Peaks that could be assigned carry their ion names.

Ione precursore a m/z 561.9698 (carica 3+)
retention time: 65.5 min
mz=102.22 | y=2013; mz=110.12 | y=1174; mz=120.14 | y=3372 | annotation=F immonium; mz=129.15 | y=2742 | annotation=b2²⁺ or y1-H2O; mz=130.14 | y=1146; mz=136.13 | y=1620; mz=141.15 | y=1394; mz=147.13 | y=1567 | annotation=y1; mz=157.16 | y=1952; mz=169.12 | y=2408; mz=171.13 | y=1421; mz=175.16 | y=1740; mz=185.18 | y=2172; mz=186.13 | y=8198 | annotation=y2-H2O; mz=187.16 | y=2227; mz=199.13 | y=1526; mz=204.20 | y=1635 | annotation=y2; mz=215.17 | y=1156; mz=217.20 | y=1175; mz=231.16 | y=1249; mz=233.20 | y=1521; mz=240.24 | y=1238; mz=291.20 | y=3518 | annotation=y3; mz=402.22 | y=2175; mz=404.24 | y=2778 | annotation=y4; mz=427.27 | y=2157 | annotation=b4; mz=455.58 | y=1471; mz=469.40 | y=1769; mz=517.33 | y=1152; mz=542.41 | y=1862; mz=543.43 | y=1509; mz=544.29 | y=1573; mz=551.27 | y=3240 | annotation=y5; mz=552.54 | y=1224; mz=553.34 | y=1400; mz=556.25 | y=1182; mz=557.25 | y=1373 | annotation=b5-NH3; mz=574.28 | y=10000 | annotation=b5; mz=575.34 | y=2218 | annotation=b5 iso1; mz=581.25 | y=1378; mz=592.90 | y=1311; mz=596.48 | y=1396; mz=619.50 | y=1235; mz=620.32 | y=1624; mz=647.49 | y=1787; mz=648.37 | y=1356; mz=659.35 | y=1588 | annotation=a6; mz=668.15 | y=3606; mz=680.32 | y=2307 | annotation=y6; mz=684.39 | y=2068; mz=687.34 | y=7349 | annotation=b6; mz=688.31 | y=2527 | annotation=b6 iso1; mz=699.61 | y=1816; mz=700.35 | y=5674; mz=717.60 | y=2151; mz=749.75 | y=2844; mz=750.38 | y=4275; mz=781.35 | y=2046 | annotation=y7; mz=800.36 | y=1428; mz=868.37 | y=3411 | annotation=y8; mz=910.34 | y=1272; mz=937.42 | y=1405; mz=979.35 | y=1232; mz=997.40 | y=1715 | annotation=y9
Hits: {"KQAVFIESTEFLSGK": 0.99}
Elemental formula: C77H122N18O24; Mass error: -0.2 ppm; Explained intensity: 44%; Protein: Uncharacterized protein (SPN3US_0038, G5DED1); Position in protein: 30-44; Species: Salmonella phage

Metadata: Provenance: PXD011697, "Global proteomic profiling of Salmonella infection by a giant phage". The sample analysed here came from Salmonella phage SPN3US. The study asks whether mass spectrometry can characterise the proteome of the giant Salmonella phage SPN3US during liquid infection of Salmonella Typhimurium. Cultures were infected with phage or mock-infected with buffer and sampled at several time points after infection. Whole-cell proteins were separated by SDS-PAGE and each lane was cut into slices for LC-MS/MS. Recorded for this sample: material: cells; medium: M9CA medium with glucose. The protease here was trypsin. For these measurements the instrument was Orbitrap Fusion Lumos. Fragments were measured at unit resolution, so match them within 0.5 m/z.